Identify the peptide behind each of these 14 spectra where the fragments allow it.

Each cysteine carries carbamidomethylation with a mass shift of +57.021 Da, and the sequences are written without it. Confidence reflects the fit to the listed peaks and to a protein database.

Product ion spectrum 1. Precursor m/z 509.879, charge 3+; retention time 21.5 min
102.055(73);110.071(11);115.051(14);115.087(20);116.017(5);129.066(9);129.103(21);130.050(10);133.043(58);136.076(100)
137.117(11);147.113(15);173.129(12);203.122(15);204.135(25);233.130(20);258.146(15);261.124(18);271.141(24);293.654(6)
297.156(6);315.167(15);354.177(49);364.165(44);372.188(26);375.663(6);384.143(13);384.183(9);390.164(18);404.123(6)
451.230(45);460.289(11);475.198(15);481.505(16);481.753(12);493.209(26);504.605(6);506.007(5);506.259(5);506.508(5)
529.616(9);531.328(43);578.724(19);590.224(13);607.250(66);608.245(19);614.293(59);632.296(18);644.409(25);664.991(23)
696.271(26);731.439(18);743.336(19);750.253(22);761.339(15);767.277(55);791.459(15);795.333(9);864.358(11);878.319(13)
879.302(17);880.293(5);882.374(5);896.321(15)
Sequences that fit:
* GGEKPYECNQ(deam)CGK (confidence 0.98)
Taxon: Homo sapiens
Identified fragments: 102.055 is E immonium, 115.051 is b(2), 129.103 is y(1)-H2O, 133.043 is C(cam) immonium, 136.076 is Y immonium, 147.113 is y(1), 204.135 is y(2), 233.130 is PY-CO internal, 258.146 is EK internal, 261.124 is PY internal, 297.156 is GEK-H2O internal, 315.167 is GEK internal, 354.177 is b(4)-H2O, 364.165 is y(3), 372.188 is b(4), 384.143 is y(6)++, 390.164 is PYE internal, 404.123 is ECN internal, 451.230 is b(5)-H2O, 475.198 is y(4)-H2O, 493.209 is y(4), 578.724 is y(9)++, 590.224 is y(5)-NH3, 607.250 is y(5), 614.293 is b(6)-H2O, 632.296 is b(6), 743.336 is b(7)-H2O, 750.253 is y(6)-NH3, 761.339 is b(7), 767.277 is y(6), 878.319 is y(7)-H2O, 879.302 is y(7)-NH3, 896.321 is y(7)

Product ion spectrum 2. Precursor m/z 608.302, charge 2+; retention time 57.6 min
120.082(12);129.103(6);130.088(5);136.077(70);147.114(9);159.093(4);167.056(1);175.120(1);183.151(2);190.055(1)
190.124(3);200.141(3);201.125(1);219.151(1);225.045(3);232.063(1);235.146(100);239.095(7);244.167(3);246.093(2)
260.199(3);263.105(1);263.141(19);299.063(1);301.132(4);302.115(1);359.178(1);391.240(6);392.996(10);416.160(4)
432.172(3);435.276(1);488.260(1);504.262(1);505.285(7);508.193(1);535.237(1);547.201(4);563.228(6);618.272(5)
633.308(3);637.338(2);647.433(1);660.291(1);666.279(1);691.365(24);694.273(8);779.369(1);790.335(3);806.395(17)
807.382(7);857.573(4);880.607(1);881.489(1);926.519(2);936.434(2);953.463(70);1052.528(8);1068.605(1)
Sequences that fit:
* YVFDWNMLK (confidence 0.99)
Identified fragments: 120.082 is F immonium, 129.103 is y(1)-H2O, 130.088 is y(1)-NH3, 136.077 is Y immonium, 147.114 is y(1), 159.093 is W immonium, 235.146 is a(2), 246.093 is NM internal, 260.199 is y(2), 263.105 is FD internal, 263.141 is b(2), 301.132 is WN internal, 302.115 is DW internal, 359.178 is NML internal, 391.240 is y(3), 416.160 is DWN internal, 432.172 is WNM internal, 488.260 is y(4)-NH3, 505.285 is y(4), 547.201 is DWNM internal, 563.228 is FDWN internal, 691.365 is y(5), 806.395 is y(6), 936.434 is y(7)-NH3, 953.463 is y(7), 1052.528 is y(8)

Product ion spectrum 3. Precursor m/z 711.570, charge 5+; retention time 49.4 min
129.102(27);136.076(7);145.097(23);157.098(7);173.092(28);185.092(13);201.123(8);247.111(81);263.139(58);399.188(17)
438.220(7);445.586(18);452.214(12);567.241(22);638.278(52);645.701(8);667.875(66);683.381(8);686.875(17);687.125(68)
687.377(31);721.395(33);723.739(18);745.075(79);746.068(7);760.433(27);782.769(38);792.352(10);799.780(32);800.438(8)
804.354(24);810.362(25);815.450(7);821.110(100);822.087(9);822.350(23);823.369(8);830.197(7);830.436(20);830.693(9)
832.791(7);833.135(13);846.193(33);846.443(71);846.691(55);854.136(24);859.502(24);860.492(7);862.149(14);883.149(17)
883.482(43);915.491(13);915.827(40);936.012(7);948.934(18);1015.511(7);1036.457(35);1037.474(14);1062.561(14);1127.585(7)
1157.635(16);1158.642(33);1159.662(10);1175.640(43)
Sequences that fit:
* ATPPQEDAPSVDIANIRM(ox)PSLPSYKVGDKIATR (confidence 0.90)
Taxon: Homo sapiens
Identified fragments: 136.076 is Y immonium, 145.097 is a(2), 173.092 is b(2), 399.188 is PSVD internal, 445.586 is y(12)+++, 452.214 is PPQE internal, 567.241 is PPQED internal, 638.278 is PPQEDA internal, 667.875 is y(12)++, 683.381 is y(18)+++, 721.395 is y(19)+++, 745.075 is y(20)+++, 760.433 is y(7), 782.769 is y(21)+++, 792.352 is b(8)-H2O, 810.362 is b(8), 821.110 is y(22)+++, 854.136 is y(23)+++, 859.502 is y(8), 883.149 is y(24)+++, 883.482 is y(24)+++ 13C, 915.491 is y(25)+++, 915.827 is y(25)+++ 13C

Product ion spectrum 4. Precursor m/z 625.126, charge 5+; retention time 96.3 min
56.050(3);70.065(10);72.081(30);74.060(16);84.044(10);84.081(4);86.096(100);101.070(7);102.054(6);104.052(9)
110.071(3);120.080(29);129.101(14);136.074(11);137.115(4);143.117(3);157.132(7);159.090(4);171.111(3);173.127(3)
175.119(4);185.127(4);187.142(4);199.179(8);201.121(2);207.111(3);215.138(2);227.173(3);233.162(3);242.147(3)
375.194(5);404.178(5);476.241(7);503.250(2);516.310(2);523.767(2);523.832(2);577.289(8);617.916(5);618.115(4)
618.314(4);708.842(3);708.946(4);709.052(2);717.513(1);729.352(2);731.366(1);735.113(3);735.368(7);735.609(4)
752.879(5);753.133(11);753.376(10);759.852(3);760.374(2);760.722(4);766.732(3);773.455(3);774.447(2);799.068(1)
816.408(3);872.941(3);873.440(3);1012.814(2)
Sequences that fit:
* LAGRDLTDYLMKILTERGYSFTTTAER (confidence 0.90)
Identified fragments: 74.060 is T immonium, 84.044 is E-H2O immonium, 84.081 is K-NH3 immonium, 86.096 is L/I immonium, 102.054 is E immonium, 104.052 is M immonium, 120.080 is F immonium, 136.074 is Y immonium, 157.132 is a(2), 175.119 is y(1), 185.127 is b(2), 187.142 is LT-CO internal, 199.179 is IL-CO internal, 215.138 is LT internal, 227.173 is IL internal, 242.147 is b(3), 375.194 is y(3), 476.241 is y(4), 503.250 is b(9)++, 577.289 is y(5), 759.852 is y(13)++, 760.722 is y(19)+++, 799.068 is y(20)+++, 816.408 is y(14)++, 872.941 is y(15)++, 873.440 is y(15)++ 13C

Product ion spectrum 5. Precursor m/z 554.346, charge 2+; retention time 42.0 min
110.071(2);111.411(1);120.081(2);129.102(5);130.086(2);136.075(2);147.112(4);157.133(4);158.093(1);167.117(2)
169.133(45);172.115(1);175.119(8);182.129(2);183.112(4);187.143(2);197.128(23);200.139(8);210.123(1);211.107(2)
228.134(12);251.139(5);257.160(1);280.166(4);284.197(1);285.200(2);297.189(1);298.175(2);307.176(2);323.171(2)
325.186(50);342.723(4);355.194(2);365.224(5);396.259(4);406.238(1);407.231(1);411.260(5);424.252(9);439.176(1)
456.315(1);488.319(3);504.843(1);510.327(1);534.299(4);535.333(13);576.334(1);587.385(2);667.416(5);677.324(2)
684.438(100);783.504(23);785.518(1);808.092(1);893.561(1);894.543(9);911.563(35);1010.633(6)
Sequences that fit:
* PVQVPVTLVR (confidence 0.99)
Taxon: Homo sapiens
Identified fragments: 158.093 is y(1)-NH3, 169.133 is a(2), 175.119 is y(1), 197.128 is b(2), 200.139 is VQ-CO internal, 228.134 is VQ internal, 257.160 is y(2)-NH3, 280.166 is PVT-H2O internal, 297.189 is a(3), 298.175 is PVT internal, 307.176 is b(3)-H2O, 325.186 is b(3), 342.723 is y(6)++, 396.259 is a(4), 407.231 is b(4)-NH3, 411.260 is PVTL internal, 424.252 is b(4), 488.319 is y(4), 510.327 is PVTLV internal, 587.385 is y(5), 667.416 is y(6)-NH3, 684.438 is y(6), 783.504 is y(7), 893.561 is y(8)-H2O, 894.543 is y(8)-NH3, 911.563 is y(8), 1010.633 is y(9)

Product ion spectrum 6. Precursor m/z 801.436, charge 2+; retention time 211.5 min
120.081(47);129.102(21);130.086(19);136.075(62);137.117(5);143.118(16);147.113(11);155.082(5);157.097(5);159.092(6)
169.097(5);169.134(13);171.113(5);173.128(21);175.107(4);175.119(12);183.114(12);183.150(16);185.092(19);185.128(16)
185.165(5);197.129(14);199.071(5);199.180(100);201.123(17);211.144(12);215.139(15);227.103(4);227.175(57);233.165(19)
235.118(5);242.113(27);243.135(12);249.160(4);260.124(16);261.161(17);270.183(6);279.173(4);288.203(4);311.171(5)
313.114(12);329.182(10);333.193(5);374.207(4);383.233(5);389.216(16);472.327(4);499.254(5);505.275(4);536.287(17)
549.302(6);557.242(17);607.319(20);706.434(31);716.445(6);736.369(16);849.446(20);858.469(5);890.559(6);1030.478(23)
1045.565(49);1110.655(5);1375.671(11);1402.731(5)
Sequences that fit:
* LLQ(deam)SNPVLEAFGNAK (confidence 0.35)
* LLQSNPVLEAFGNAK picked at isotope +1 (confidence 0.35)
* LLQSN(deam)PVLEAFGNAK (confidence 0.15)
Identified fragments for the first candidate: 120.081 is F immonium, 129.102 is y(1)-H2O, 130.086 is y(1)-NH3, 147.113 is y(1), 169.134 is PV-CO internal, 197.129 is PV internal, 199.180 is a(2), 201.123 is y(2)-NH3, 215.139 is LQ(deam)-CO internal, 227.175 is b(2), 243.135 is LQ(deam) internal, 311.171 is NPV internal, 389.216 is y(4), 536.287 is y(5), 607.319 is y(6), 736.369 is y(7), 849.446 is y(8), 1045.565 is y(10), 1375.671 is y(13)

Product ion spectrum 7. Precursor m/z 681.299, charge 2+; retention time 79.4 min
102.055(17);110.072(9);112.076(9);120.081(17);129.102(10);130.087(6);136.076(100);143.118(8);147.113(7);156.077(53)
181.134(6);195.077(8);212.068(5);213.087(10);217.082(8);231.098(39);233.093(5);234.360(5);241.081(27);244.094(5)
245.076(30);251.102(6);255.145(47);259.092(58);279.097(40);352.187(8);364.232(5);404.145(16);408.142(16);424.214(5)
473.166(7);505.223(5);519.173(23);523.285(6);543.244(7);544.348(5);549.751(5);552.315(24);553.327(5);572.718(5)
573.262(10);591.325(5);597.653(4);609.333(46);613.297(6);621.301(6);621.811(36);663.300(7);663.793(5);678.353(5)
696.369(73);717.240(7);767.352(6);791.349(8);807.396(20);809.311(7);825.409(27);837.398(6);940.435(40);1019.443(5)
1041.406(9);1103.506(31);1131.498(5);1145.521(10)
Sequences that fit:
* Q(deam)EYDESGPSIVH (confidence 0.99)
Identified fragments: 102.055 is a(1), 110.072 is H immonium, 136.076 is Y immonium, 156.077 is y(1), 217.082 is ES internal, 231.098 is a(2), 241.081 is b(2)-H2O, 245.076 is DE internal, 251.102 is YD-CO internal, 255.145 is y(2), 259.092 is b(2), 279.097 is YD internal, 404.145 is b(3)-H2O, 408.142 is EYD internal, 519.173 is b(4)-H2O, 543.244 is y(10)-H2O++, 552.315 is y(5), 591.325 is y(6)-H2O, 609.333 is y(6), 678.353 is y(7)-H2O, 696.369 is y(7), 807.396 is y(8)-H2O, 825.409 is y(8), 940.435 is y(9), 1103.506 is y(10)

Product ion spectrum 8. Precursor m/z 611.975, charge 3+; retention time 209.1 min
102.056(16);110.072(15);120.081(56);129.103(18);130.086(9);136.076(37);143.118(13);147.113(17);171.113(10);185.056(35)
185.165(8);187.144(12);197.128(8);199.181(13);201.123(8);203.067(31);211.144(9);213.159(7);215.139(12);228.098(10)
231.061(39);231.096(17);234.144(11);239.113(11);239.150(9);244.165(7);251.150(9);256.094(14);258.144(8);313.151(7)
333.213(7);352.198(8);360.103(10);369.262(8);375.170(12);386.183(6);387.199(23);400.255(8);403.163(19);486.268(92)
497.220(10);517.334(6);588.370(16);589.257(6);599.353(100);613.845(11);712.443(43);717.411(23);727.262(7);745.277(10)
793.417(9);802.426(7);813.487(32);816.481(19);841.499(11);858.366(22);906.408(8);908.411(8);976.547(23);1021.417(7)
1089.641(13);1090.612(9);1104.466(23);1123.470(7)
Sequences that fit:
* DDEFTHLYTLIVRPD (confidence 0.99)
Taxon: Homo sapiens
Identified fragments: 102.056 is E immonium, 110.072 is H immonium, 120.081 is F immonium, 136.076 is Y immonium, 185.165 is IV-CO internal, 187.144 is TL-CO internal, 197.128 is TL-H2O internal, 203.067 is a(2), 213.159 is IV internal, 215.139 is TL internal, 231.061 is b(2), 231.096 is y(2), 239.113 is TH internal, 251.150 is HL internal, 352.198 is THL internal, 360.103 is b(3), 369.262 is IVR internal, 386.183 is FTH internal, 387.199 is y(3), 486.268 is y(4), 599.353 is y(5), 613.845 is y(10)++, 712.443 is y(6), 727.262 is b(6)-H2O, 745.277 is b(6), 793.417 is b(13)-H2O++, 802.426 is y(13)++, 813.487 is y(7), 858.366 is b(7), 976.547 is y(8), 1021.417 is b(8), 1089.641 is y(9), 1104.466 is b(9)-H2O

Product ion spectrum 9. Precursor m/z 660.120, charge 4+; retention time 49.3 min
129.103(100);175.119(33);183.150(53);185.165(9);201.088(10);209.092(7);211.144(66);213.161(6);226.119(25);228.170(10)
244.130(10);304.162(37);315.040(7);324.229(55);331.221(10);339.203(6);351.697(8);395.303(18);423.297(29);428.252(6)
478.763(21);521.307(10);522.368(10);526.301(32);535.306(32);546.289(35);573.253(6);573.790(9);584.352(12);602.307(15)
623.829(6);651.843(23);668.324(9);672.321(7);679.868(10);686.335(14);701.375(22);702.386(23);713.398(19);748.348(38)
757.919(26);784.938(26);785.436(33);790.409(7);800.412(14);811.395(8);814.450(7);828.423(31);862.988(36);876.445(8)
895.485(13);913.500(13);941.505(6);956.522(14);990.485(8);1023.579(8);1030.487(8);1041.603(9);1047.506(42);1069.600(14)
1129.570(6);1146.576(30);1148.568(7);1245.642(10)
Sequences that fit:
* RVKAEEDKIPLLVVGNKSDLEER (confidence 0.99)
Taxon: Homo sapiens
Identified fragments: 175.119 is y(1), 304.162 is y(2), 324.229 is IPL internal, 423.297 is PLLV internal, 428.252 is VKAE internal, 478.763 is b(8)++, 522.368 is PLLVV internal, 526.301 is b(9)-H2O++, 535.306 is b(9)++, 546.289 is y(4), 573.790 is y(10)++, 584.352 is b(5), 679.868 is y(12)++, 713.398 is b(6), 748.348 is y(6), 784.938 is y(14)++, 785.436 is y(14)++ 13C, 811.395 is b(7)-NH3, 828.423 is b(7), 876.445 is y(7), 956.522 is b(8), 990.485 is y(8), 1030.487 is y(9)-NH3, 1041.603 is a(9), 1047.506 is y(9), 1069.600 is b(9), 1146.576 is y(10), 1245.642 is y(11)

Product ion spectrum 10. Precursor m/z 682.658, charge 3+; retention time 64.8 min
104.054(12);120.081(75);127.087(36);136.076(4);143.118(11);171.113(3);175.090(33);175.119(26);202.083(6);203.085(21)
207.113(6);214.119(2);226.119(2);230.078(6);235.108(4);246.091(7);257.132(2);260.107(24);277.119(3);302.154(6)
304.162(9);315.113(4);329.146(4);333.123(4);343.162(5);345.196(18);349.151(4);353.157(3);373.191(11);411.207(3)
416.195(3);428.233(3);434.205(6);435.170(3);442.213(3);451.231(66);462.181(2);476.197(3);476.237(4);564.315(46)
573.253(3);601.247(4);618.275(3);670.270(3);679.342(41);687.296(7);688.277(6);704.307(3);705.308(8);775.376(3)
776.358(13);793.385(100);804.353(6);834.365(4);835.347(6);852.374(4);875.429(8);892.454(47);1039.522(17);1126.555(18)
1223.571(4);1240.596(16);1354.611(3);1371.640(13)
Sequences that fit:
* SSKAMGIMNSFVNDIFER (confidence 0.90)
Identified fragments: 104.054 is M immonium, 120.081 is F immonium, 143.118 is GI-CO internal, 171.113 is GI internal, 175.090 is AM-CO internal, 175.119 is y(1), 202.083 is NS internal, 203.085 is AM internal, 207.113 is SF-CO internal, 214.119 is VN internal, 226.119 is y(3)++, 230.078 is ND internal, 235.108 is SF internal, 246.091 is MN internal, 260.107 is AMG internal, 277.119 is FE internal, 302.154 is MGI internal, 304.162 is y(2), 315.113 is MNS-H2O internal, 329.146 is VND internal, 333.123 is MNS internal, 343.162 is NDI internal, 349.151 is NSF internal, 373.191 is AMGI internal, 416.195 is GIMN internal, 434.205 is y(3)-NH3, 451.231 is y(3), 564.315 is y(4), 679.342 is y(5), 775.376 is y(6)-H2O, 776.358 is y(6)-NH3, 793.385 is y(6), 875.429 is y(7)-NH3, 892.454 is y(7), 1039.522 is y(8), 1126.555 is y(9), 1223.571 is y(10)-NH3, 1240.596 is y(10), 1354.611 is y(11)-NH3, 1371.640 is y(11)

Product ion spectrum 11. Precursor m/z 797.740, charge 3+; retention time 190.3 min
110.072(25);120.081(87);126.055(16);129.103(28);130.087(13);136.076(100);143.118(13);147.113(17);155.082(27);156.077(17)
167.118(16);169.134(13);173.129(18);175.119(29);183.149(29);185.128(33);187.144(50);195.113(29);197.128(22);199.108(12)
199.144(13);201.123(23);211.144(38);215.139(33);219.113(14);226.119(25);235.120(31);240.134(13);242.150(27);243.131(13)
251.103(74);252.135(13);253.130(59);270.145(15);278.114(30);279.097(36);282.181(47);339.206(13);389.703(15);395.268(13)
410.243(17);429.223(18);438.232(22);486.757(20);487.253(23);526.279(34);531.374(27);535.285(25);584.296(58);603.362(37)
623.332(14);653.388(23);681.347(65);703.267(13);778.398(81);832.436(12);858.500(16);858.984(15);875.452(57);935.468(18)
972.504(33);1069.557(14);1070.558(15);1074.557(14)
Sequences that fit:
* DYYNFPLALAGPPPPPPPPHPH (confidence 0.90)
Taxon: Homo sapiens
Identified fragments: 110.072 is H immonium, 120.081 is F immonium, 136.076 is Y immonium, 155.082 is GP internal, 156.077 is y(1), 167.118 is PP-CO internal, 183.149 is PL-CO internal, 185.128 is LA internal, 195.113 is PP internal, 211.144 is PL internal, 226.119 is AGP internal, 235.120 is y(2)-H2O, 242.150 is LAG internal, 251.103 is a(2), 252.135 is GPP internal, 253.130 is y(2), 278.114 is YN internal, 279.097 is b(2), 282.181 is PLA internal, 389.703 is y(7)++, 395.268 is PLAL internal, 429.223 is PPPH internal, 438.232 is y(8)++, 486.757 is y(9)++, 526.279 is PPPPH internal, 535.285 is y(10)++, 584.296 is y(5), 623.332 is PPPPPH internal, 681.347 is y(6), 703.267 is b(5), 778.398 is y(7), 875.452 is y(8), 972.504 is y(9), 1069.557 is y(10), 1070.558 is y(10) 13C

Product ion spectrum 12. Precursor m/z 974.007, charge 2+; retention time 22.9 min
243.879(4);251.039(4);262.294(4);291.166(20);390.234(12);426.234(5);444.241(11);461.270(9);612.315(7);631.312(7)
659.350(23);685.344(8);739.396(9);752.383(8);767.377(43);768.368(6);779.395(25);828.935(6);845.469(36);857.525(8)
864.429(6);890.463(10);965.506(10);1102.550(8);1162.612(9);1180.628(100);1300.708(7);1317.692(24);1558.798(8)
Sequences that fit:
* ATSLAWHPTHPSTVAVGSK (confidence 0.90)
Taxon: Homo sapiens
Identified fragments: 291.166 is y(3), 390.234 is y(4), 426.234 is b(5)-H2O, 444.241 is b(5), 461.270 is y(5), 612.315 is b(6)-H2O, 659.350 is y(13)++, 685.344 is b(13)-H2O++, 752.383 is y(14)++, 767.377 is b(7), 779.395 is b(15)++, 828.935 is b(16)++, 845.469 is y(9), 864.429 is b(8), 965.506 is p-NH3++, 1102.550 is b(10), 1162.612 is y(12)-H2O, 1180.628 is y(12), 1317.692 is y(13)

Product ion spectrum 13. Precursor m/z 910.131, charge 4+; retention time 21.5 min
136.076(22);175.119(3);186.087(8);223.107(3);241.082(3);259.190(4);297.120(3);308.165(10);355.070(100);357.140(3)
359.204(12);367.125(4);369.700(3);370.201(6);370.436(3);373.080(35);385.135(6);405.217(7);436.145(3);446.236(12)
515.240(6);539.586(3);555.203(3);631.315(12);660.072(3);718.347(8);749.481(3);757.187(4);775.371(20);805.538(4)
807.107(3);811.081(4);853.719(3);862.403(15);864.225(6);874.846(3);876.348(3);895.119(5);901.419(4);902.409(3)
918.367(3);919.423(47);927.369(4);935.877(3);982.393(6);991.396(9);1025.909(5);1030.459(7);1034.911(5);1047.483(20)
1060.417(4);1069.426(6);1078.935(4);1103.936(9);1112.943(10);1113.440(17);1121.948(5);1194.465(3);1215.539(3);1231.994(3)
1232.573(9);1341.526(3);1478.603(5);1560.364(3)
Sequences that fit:
* (pyro)-QEGSSTGQSSSHGQHGSGSSQSSSYGQQGSGSGQSPSR (confidence 0.99)
Taxon: Homo sapiens
Identified fragments: 136.076 is Y immonium, 175.119 is y(1), 186.087 is GQ internal, 241.082 is b(2), 357.140 is a(4), 359.204 is y(3), 367.125 is b(4)-H2O, 385.135 is b(4), 446.236 is y(4), 515.240 is y(11)-H2O++, 555.203 is b(6)-H2O, 631.315 is y(6), 718.347 is y(7), 775.371 is y(8), 862.403 is y(9), 874.846 is b(19)-H2O++, 901.419 is y(10)-H2O, 918.367 is b(20)-H2O++, 919.423 is y(10), 927.369 is b(20)++, 982.393 is b(21)-H2O++, 991.396 is b(21)++, 1025.909 is b(22)-H2O++, 1030.459 is y(11)-NH3, 1034.911 is b(22)++, 1047.483 is y(11), 1069.426 is b(23)-H2O++, 1112.943 is b(24)-H2O++, 1113.440 is b(24)-NH3++, 1121.948 is b(24)++, 1194.465 is b(25)-H2O++, 1215.539 is y(13)-NH3, 1231.994 is b(26)++, 1232.573 is y(13), 1341.526 is b(14), 1478.603 is b(15)

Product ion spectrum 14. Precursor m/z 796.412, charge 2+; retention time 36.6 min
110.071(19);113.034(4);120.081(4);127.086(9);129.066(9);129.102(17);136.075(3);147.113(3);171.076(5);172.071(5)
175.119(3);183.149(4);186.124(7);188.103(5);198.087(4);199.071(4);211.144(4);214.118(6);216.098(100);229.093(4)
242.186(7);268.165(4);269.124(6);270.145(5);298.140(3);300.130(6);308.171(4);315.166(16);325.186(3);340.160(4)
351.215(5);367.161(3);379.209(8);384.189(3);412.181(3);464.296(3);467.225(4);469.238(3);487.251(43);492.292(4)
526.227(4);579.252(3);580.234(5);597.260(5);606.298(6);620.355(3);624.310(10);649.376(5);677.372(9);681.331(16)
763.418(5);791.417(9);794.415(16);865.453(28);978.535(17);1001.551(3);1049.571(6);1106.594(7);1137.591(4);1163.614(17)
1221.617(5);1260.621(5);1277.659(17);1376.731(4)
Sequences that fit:
* TNVNGGAIALGHPLGGSG (confidence 0.99)
Taxon: Homo sapiens
Identified fragments: 110.071 is H immonium, 129.066 is GA internal, 172.071 is NG internal, 183.149 is PL-CO internal, 186.124 is NV-CO internal, 188.103 is a(2), 198.087 is b(2)-H2O, 199.071 is b(2)-NH3, 211.144 is PL internal, 214.118 is NV internal, 216.098 is b(2), 229.093 is NGG internal, 268.165 is PLG internal, 298.140 is b(3)-NH3, 300.130 is NGGA internal, 308.171 is LGH internal, 315.166 is b(3), 325.186 is PLGG internal, 379.209 is ALGH internal, 412.181 is b(4)-NH3, 469.238 is y(6)-H2O, 487.251 is y(6), 526.227 is b(6)-NH3, 597.260 is b(7)-NH3, 606.298 is y(7)-H2O, 624.310 is y(7), 681.331 is y(8), 794.415 is y(9), 865.453 is y(10), 978.535 is y(11), 1049.571 is y(12), 1106.594 is y(13), 1163.614 is y(14), 1260.621 is y(15)-NH3, 1277.659 is y(15), 1376.731 is y(16)

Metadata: Sample organism: Homo sapiens. The technique used to fragment the peptides was HCD.